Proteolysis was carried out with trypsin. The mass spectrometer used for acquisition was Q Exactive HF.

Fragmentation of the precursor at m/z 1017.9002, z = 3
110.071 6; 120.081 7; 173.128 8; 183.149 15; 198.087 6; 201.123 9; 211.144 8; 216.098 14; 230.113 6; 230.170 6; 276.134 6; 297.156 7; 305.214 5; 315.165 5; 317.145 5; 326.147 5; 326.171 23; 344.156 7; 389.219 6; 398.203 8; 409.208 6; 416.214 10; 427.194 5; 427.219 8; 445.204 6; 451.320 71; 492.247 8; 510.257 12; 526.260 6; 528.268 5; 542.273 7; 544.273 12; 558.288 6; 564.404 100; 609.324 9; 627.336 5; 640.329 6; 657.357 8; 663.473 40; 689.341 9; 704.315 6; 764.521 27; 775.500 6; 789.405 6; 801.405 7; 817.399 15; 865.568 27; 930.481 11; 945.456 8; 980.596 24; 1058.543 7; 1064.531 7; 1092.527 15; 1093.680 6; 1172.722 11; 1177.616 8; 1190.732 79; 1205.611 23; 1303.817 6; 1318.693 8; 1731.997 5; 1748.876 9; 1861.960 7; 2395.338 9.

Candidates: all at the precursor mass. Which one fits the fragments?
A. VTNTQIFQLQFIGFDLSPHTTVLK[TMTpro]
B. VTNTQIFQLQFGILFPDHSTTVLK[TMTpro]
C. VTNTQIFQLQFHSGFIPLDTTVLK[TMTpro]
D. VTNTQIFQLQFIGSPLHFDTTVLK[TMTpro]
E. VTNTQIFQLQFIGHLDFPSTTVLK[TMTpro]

The answer is C, VTNTQIFQLQFHSGFIPLDTTVLK[TMTpro].

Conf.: high
Labelled peaks: 110.07 (immonium H) | 120.08 (immonium F) | 173.13 (a2) | 183.15 (int(IP-28)) | 198.09 (int(TN-18)) | 201.12 (b2) | 211.14 (int(IP)) | 216.10 (int(TN)) | 230.11 (int(TQ)) | 276.13 (int(FQ)) | 297.16 (b3-18) | 305.21 (intact tag) | 315.17 (b3) | 317.15 (int(TNT)) | 326.15 (int(NTQ-18)) | 326.17 (int(PLD)) | 344.16 (int(NTQ)) | 389.22 (int(QIF)) | 398.20 (b4-18) | 416.21 (b4) | 427.22 (int(PLDT)) | 445.20 (int(TNTQ)) | 451.32 (y1) | 526.26 (b5-18) | 528.27 (int(PLDTT)) | 544.27 (b5) | 564.40 (y2) | 627.34 (int(PLDTTV)) | 640.33 (b6-17) | 657.36 (b6) | 663.47 (y3) | 764.52 (y4) | 801.41 (b14^2) | 865.57 (y5) | 980.60 (y6) | 1093.68 (y7) | 1172.72 (y8-18) | 1190.73 (y8) | 1303.82 (y9) | 1732.00 (y13) | 1748.88 (b15) | 1861.96 (b16) | 2395.34 (y18)